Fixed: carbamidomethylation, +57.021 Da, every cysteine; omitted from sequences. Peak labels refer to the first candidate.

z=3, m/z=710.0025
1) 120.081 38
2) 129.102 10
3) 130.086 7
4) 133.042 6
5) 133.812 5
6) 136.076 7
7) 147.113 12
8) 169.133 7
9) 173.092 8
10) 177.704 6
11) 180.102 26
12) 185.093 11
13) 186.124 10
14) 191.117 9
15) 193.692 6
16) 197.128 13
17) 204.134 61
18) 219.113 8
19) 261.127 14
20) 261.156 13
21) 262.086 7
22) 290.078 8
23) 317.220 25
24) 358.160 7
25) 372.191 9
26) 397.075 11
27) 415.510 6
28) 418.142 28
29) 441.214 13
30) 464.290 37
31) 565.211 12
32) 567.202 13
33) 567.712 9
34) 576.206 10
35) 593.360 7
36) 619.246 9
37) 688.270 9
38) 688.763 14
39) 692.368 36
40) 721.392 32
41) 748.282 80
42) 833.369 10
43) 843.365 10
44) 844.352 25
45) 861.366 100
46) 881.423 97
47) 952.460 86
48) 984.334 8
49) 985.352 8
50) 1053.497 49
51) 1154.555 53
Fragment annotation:
m/z 147.113: y1 +K
m/z 204.134: y2 +G
m/z 317.220: y3 +L
m/z 464.290: y4 +F
m/z 721.392: y6 +EQ
m/z 881.423: y7 +C
m/z 441.214: y7^2
m/z 952.460: y8 +A
m/z 1053.497: y9 +T
m/z 1154.555: y10 +T
m/z 261.127: b2 +IM[+15.9949]
m/z 619.246: b5 +NED
m/z 748.282: b6 +E
m/z 861.366: b7 +L
m/z 129.102: y1-18
m/z 130.086: y1-17
m/z 186.124: y2-18
m/z 197.128: b2-64
m/z 843.365: b7-18
m/z 844.352: b7-17
m/z 833.369: a7
m/z 173.092: int. TA
m/z 262.086: int. M[+15.9949]N
m/z 358.160: int. DEL
m/z 418.142: int. CEQ
m/z 565.211: int. CEQF
m/z 120.081: immonium F
m/z 133.042: immonium C(cam)
Ranked matches:
- IM[+15.9949]NEDELLTTACEQFLGK 0.99
Modified residues: oxidation on M2
Formula: C90H146N22O33S2
Calculated monoisotopic mass: 2126.9864 Da
Precursor mass error: -0.3 ppm
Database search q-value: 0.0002
Measured neutral mass: 2126.986 Da

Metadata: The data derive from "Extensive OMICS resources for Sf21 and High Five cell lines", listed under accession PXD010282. The study covers Spodoptera frugiperda and Trichoplusia ni. Sample details: strain: High Five; material: cells; extract: tryptic peptides, high pH reversed-phase prefractionated; method: MaxQuant Andromeda peak list, HCD FTMS. Protein cleavage by trypsin. Note that fragments of known charge are reported as if singly charged.